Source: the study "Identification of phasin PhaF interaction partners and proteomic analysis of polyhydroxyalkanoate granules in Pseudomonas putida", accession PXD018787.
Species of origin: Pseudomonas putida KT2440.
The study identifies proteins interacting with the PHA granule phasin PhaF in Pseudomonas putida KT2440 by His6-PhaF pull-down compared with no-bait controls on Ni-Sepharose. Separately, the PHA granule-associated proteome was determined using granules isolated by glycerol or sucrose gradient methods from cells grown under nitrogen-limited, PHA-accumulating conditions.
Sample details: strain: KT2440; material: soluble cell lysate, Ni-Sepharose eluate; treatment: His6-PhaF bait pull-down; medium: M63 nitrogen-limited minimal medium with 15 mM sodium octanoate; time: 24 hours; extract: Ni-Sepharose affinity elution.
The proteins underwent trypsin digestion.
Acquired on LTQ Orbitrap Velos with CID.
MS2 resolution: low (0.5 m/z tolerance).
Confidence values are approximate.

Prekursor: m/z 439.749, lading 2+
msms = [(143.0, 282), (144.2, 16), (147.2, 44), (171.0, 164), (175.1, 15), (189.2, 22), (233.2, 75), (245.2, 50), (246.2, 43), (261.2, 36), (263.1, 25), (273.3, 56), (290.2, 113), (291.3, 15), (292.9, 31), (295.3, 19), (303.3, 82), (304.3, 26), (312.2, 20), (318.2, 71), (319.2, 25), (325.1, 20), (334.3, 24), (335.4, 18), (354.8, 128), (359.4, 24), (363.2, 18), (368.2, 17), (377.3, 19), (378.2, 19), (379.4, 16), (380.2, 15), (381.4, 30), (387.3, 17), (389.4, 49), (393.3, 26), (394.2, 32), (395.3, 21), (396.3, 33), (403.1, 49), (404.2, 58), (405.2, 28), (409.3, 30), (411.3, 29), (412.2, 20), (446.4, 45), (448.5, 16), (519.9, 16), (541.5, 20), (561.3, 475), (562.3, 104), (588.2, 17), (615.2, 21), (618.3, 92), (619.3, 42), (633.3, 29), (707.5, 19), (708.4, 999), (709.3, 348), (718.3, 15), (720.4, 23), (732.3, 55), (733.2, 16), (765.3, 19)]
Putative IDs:
  (cam)-LFDSLVK (85%)
  other (15%)
Modifications: carbamidomethylation on the N-terminus
Chemical formula: C41H67N9O12
Share of listed intensity explained: 68%
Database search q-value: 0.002
Protein match: Polyhydroxyalkanoate granule-associated protein GA2 (PP_5007, Q88D21)
Position in protein: 43-49
Order taken from the database: none
Marked peaks: 708.4 [y6], 561.3 [y5], 709.3 [y6 M+1], 143.0 [a1], 171.0 [b1], 354.8 [y6++], 290.2 [a2], 562.3 [y5 M+1], 318.2 [b2], 732.3 [b6], 446.4 [y4], 147.2 [y1], 246.2 [y2], 633.3 [b5], 359.4 [y3], 615.2 [b5-H2O], 733.2 [b6 M+1]